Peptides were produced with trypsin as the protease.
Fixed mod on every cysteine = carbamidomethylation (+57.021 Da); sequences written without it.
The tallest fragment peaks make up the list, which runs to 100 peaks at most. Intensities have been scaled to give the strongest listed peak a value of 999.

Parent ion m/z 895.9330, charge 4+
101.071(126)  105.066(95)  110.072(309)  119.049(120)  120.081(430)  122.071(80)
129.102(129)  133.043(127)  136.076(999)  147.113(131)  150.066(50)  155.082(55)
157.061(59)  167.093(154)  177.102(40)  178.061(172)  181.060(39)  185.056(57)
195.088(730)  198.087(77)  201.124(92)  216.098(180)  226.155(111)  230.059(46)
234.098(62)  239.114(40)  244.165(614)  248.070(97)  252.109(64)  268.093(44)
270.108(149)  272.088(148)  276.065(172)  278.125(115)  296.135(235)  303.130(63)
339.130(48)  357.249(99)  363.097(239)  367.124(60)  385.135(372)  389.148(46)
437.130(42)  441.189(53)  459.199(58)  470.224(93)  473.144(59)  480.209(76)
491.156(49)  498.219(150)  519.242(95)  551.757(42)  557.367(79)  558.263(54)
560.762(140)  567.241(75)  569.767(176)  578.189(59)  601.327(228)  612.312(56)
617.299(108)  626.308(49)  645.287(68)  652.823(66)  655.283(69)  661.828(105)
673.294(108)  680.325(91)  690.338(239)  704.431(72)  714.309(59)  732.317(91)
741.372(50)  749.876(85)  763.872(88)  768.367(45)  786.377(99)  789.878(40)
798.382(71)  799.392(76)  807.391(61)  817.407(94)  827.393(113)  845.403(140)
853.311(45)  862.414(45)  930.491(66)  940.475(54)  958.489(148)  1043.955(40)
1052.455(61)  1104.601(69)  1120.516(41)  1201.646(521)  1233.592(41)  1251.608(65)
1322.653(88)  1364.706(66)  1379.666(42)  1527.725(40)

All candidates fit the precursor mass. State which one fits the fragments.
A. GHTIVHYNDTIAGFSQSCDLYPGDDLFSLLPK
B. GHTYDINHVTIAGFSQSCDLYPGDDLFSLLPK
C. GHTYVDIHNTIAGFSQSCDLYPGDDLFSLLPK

C, peptide GHTYVDIHNTIAGFSQSCDLYPGDDLFSLLPK. Compare the matched b and y ions: 22 for A, 23 for B and 26 for C.

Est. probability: 0.99
Ions assigned:
147.113,y1
244.165,y2
357.249,y3
557.367,y5
704.431,y6
1104.601,y10
1201.646,y11
601.327,y11(2+)
1364.706,y12
195.088,b2
296.135,b3
459.199,b4
558.263,b5
673.294,b6
786.377,b7
519.242,b9(2+)
569.767,b10(2+)
1251.608,b11
626.308,b11(2+)
1322.653,b12
661.828,b12(2+)
1379.666,b13
690.338,b13(2+)
763.872,b14(2+)
807.391,b15(2+)
1052.455,b19(2+)
129.102,y1-H2O
226.155,y2-H2O
278.125,b3-H2O
441.189,b4-H2O
655.283,b6-H2O
768.367,b7-H2O
1120.516,b10-H2O
560.762,b10-H2O(2+)
1233.592,b11-H2O
617.299,b11-H2O(2+)
652.823,b12-H2O(2+)
798.382,b15-H2O(2+)
862.414,b16-H2O(2+)
1043.955,b19-NH3(2+)
167.093,a2
155.082,internal PG
198.087,internal NT-H2O
201.124,internal SL
216.098,internal NT
230.059,internal SC-H2O
239.114,internal HT
248.070,internal SC
252.109,internal HN
270.108,internal PGD
276.065,internal CD
303.130,internal SQS
363.097,internal SCD
385.135,internal PGDD
389.148,internal CDL
491.156,internal QSCD
498.219,internal PGDDL
645.287,internal PGDDLF
101.071,immonium Q
110.072,immonium H
120.081,immonium F
133.043,immonium C(cam)
136.076,immonium Y